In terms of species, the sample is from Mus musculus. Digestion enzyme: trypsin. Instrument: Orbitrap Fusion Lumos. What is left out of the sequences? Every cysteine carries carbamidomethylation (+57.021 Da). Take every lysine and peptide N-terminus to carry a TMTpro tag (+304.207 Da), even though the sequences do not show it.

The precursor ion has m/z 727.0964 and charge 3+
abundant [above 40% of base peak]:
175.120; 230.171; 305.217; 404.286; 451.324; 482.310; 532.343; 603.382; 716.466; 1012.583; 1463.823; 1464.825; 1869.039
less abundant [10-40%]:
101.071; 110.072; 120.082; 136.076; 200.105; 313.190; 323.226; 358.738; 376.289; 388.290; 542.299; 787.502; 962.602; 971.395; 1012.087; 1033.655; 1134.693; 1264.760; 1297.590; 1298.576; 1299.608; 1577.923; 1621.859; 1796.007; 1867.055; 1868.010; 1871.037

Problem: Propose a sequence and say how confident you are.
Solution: {"VQALAEETAQNLKR": "99%"}

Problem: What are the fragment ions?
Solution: 101.071 Q immonium, 175.120 y1, 305.217 whole tag, 313.190 internal QAL, 376.289 a1, 404.286 b1, 532.343 b2, 603.382 b3, 716.466 b4, 787.502 b5, 962.602 y5, 1033.655 y6, 1134.693 y7, 1463.823 y10, 1464.825 y10 M+1

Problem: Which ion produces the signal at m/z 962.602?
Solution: The ion at m/z 962.602 is y5, corresponding to the last 5 residues (QNLKR), charge 1+.

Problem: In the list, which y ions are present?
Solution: y1, y5, y6, y7 and y10.